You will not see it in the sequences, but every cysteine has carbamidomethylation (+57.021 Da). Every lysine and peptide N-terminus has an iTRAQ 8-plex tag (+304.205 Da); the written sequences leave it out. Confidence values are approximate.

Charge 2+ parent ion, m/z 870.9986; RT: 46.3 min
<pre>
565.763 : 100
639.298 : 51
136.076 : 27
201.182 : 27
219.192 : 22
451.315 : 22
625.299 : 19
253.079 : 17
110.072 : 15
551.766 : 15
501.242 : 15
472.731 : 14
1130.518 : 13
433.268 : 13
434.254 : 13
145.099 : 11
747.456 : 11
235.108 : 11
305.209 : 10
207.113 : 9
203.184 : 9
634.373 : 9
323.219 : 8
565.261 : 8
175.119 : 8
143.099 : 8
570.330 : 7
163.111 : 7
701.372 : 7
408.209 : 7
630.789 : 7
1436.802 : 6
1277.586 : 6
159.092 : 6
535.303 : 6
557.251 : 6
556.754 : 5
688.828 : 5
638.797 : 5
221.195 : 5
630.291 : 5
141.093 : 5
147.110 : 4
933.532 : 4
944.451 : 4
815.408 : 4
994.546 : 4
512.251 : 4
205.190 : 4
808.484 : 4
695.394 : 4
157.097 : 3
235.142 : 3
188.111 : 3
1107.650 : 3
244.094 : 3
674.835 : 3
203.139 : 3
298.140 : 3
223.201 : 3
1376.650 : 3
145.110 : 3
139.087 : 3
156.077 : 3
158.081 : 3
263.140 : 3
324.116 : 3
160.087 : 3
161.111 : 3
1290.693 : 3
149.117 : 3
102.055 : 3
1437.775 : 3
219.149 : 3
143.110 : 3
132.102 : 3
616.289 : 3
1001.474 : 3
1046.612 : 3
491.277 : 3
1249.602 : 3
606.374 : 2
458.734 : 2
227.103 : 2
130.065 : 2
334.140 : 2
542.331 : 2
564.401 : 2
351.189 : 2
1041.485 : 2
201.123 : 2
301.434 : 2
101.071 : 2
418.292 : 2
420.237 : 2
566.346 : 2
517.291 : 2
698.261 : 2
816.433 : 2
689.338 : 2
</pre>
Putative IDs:
* ETVLWIEDK: 0.90
Mods: only the fixed ones
Chemical formula: C66[13C]14H129N17[15N]2O23
Theoretical neutral mass: 1739.9919 Da
Mass error: -5.3 ppm
Backbone bonds with an ion: 8 of 8
Protein: Spectrin beta chain (C7M84_024728, A0A423U089)
Protein positions: 961-969
Measured neutral mass: 1739.983 Da
Peaks accounted for: 451.315 is y1 | 434.254 is b1 | 747.456 is b4 | 634.373 is b3 | 159.092 is immonium W | 535.303 is b2 | 933.532 is b5 | 994.546 is y5 | 808.484 is y4 | 695.394 is y3 | 1107.650 is y6 | 1290.693 is b8 | 102.055 is immonium E | 1046.612 is b6 | 606.374 is a3 | 566.346 is y2 | 517.291 is b2-H2O

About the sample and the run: The sample was taken from Penaeus vannamei. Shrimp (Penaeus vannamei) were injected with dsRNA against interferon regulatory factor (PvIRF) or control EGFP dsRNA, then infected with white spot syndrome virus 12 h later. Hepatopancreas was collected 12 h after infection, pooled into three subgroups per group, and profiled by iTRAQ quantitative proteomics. Conditions of this sample: material: hepatopancreas; treatment: white spot syndrome virus infection; time: 12 h post infection. Enzymatic digestion was performed using trypsin. Note that the instrument was Q Exactive HF.